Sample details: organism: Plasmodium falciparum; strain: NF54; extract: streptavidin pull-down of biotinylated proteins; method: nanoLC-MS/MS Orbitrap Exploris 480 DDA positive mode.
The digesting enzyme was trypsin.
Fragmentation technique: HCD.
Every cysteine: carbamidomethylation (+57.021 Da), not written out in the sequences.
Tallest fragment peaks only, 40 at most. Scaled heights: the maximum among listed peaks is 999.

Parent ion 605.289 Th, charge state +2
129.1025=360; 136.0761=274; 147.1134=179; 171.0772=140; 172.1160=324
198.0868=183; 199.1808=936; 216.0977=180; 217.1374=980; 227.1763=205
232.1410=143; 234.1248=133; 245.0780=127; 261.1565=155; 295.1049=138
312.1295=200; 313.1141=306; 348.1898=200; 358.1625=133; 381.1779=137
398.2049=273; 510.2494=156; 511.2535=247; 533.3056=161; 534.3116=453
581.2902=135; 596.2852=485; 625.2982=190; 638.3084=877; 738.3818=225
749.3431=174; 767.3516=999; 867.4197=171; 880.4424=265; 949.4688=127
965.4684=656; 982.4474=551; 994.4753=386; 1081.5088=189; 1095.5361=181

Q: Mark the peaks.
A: 232.1410 y2, 510.2494 y4, 581.2902 y5, 638.3084 y6, 767.3516 y7, 880.4424 y8, 994.4753 y9, 1081.5088 y10, 216.0977 b2, 749.3431 y7-18, 198.0868 b2-18, 312.1295 b3-18, 313.1141 b3-17, 596.2852 p-18^2+

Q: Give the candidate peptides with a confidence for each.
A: {"QSNIEGAFMGR": 0.99}
Another precursor seems to contribute: LLDELNYSNK [z=2] - 147.1134 y1, 227.1763 b2, 261.1565 y2, 348.1898 y3, 511.2535 y4, 625.2982 y5, 738.3818 y6, 867.4197 y7, 982.4474 y8, 1095.5361 y9